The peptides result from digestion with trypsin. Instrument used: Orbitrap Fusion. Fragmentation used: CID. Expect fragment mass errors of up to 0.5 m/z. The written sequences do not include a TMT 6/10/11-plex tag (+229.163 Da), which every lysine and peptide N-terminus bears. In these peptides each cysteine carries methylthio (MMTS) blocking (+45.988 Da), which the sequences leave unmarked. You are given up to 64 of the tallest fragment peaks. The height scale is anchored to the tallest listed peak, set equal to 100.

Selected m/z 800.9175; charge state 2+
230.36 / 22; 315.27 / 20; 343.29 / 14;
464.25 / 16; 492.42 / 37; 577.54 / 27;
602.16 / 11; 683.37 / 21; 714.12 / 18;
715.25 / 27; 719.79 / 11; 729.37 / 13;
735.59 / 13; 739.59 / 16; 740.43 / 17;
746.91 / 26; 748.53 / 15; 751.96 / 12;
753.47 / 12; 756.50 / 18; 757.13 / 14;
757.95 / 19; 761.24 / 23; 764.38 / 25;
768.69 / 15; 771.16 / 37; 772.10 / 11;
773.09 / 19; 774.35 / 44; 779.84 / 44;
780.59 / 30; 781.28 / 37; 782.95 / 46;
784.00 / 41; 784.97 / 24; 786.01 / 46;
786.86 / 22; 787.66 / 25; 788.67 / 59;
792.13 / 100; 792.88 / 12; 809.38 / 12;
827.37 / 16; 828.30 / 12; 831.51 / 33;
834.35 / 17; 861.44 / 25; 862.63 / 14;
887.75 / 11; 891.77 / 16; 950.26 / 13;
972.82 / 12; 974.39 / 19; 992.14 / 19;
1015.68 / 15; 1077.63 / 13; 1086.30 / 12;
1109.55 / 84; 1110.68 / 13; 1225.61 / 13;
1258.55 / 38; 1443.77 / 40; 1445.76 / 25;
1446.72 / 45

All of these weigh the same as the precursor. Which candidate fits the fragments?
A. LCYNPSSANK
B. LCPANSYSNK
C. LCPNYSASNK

B.

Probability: 98%
Peak annotations: {"precursor-H2O++": 792.13, "y8": 1109.55, "b5": 774.35, "y9": 1258.55, "b2": 492.42, "b6": 861.44, "a1": 315.27, "y4": 740.43, "y5": 827.37, "a2": 464.25, "b1": 343.29, "b6 isotope": 862.63, "y8 isotope": 1110.68, "b9": 1225.61}